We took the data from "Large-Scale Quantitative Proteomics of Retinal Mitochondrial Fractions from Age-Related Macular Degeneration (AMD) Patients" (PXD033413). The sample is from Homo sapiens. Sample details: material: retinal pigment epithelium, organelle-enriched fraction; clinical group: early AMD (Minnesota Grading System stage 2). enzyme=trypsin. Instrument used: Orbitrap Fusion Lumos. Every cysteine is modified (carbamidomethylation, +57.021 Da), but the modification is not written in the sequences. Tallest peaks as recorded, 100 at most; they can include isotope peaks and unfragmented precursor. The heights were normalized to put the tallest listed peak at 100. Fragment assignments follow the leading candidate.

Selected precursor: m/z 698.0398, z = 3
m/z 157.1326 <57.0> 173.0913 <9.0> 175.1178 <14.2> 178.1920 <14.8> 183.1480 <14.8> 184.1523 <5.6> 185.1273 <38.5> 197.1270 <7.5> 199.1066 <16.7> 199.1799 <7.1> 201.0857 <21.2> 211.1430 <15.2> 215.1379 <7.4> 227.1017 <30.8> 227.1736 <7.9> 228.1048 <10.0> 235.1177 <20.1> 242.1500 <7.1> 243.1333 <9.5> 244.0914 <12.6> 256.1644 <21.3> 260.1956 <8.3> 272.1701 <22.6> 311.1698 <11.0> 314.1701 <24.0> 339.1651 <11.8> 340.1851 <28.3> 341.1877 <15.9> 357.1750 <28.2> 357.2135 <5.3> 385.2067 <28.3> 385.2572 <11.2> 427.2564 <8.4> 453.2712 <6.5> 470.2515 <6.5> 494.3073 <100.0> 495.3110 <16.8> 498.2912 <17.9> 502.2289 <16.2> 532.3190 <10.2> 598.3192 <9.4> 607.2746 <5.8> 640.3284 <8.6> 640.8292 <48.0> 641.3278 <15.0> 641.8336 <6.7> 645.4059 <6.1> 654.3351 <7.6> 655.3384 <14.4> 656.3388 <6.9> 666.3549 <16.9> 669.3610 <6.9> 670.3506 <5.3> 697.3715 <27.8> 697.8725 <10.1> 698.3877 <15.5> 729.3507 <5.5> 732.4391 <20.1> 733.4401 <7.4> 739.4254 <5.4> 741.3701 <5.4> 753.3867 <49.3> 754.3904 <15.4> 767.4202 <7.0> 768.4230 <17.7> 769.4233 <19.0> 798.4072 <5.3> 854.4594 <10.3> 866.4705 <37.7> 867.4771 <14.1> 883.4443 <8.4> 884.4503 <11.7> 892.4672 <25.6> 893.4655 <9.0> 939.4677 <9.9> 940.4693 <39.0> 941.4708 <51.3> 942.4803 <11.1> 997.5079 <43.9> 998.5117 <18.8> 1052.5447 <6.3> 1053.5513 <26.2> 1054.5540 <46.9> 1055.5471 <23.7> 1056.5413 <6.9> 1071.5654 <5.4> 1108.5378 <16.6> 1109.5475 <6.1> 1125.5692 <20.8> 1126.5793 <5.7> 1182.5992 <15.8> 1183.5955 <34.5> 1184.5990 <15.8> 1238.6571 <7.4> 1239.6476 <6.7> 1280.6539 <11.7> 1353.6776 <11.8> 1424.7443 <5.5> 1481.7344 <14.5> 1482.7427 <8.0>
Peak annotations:
260.1956: y(2)
494.3073: y(4)
666.3549: y(6)
753.3867: y(7)
866.4705: y(8)
997.5079: y(9)
1125.5692: y(10)
1238.6571: y(11)
1353.6776: y(12)
1481.7344: y(14)
741.3701: y(14)++
185.1273: b(2)
256.1644: b(3)
385.2067: b(4)
498.2912: b(5)
739.4254: b(8)
854.4594: b(9)
1108.5378: y(10)-NH3
157.1326: a(2)
357.2135: a(4)
242.1500: int LGA
244.0914: int GAD
314.1701: int LAE
357.1750: int DLQ
427.2564: int LAEI
495.3110: y(4) 13C
754.3904: y(7) 13C
867.4771: y(8) 13C
998.5117: y(9) 13C
1109.5475: y(10)-NH3 13C
1126.5793: y(10) 13C
1482.7427: y(14) 13C
Proposed sequence: ALAEILGADLQMLSGDPHLK (prob. 0.99)
Molecular formula: C92H154N24O29S
Monoisotopic mass: 2091.1034 Da
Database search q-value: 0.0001
From protein: Retinol-binding protein 3 (RBP3, P10745)
Species: Homo sapiens
Measured neutral mass: 2091.098 Da
Termini: one end was not made by the enzyme